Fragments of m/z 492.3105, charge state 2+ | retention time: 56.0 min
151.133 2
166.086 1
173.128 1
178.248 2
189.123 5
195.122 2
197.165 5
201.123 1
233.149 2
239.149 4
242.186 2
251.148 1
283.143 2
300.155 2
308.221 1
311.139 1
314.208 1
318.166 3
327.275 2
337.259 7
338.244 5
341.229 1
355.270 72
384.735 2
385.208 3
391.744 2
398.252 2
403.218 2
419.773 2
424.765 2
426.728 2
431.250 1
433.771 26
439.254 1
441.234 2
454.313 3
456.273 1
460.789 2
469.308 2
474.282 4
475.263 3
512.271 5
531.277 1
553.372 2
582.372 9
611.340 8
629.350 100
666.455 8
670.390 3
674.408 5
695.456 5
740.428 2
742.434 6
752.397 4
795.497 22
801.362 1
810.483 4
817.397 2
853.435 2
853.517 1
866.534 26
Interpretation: KILPTLEAV 0.99
Mods: none
Theoretical neutral mass: 982.6063 Da
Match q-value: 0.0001
Fragment annotation: 189.123 (y2); 242.186 (b2); 300.155 (y3-H2O); 318.166 (y3); 327.275 (a3); 337.259 (b3-H2O); 338.244 (b3-NH3); 355.270 (b3); 398.252 (b7²⁺); 424.765 (b8-H2O²⁺); 431.250 (y4); 433.771 (b8²⁺); 441.234 (internal-PTLE); 512.271 (internal-PTLEA); 553.372 (b5); 611.340 (y6-H2O); 629.350 (y6); 666.455 (b6); 742.434 (y7); 795.497 (b7); 866.534 (b8)

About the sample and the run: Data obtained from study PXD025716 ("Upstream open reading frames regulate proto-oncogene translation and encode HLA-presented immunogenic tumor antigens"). Species sampled: Homo sapiens. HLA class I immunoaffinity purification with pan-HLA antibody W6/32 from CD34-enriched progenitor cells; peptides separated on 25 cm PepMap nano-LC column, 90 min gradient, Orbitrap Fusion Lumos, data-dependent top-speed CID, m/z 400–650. Conditions of this sample: material: CD34-enriched hematopoietic progenitor cells from mobilized blood; clinical group: benign (no hematological malignancy); extract: HLA class I peptides (W6/32 immunoaffinity); method: nano-LC-MS/MS, Orbitrap Fusion Lumos, CID, positive. Which protease was used? None; the peptides were measured undigested. Fragmented using CID.